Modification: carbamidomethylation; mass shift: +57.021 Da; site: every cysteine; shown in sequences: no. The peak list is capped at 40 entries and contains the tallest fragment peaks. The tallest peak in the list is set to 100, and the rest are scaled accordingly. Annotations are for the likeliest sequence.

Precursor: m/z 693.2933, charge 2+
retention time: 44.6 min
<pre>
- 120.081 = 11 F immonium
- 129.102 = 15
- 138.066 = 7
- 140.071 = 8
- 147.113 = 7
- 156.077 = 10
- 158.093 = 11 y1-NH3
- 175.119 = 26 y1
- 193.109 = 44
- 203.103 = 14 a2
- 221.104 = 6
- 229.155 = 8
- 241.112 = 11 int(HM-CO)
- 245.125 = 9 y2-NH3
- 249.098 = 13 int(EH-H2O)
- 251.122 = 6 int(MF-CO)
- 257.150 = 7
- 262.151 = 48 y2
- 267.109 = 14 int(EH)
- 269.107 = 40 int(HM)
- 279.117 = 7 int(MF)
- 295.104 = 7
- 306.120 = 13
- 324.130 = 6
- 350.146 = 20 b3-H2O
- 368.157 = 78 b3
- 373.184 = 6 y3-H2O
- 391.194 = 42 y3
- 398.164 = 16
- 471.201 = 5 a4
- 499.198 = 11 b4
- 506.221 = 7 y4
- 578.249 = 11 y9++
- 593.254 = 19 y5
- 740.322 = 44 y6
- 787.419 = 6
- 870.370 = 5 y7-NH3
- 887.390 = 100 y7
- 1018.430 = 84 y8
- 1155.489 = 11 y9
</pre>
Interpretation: TEHMFFSDESR - firm
Molecular formula: C59H84N16O21S
Calculated monoisotopic mass: 1384.5718 Da
Cleavages seen: 9 of 10
Protein: Pyruvate, phosphate dikinase (ppdK, Q73MK7)
Location: 579-589
Organism: Treponema denticola
Precursor neutral mass: 1384.572 Da

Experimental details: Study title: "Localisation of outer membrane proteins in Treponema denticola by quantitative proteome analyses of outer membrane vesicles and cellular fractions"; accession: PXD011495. The sample material stems from Treponema denticola ATCC 35405. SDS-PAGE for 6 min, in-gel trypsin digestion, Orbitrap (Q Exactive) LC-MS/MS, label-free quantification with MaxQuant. The protease used was trypsin. Run on Q Exactive, fragmented with HCD.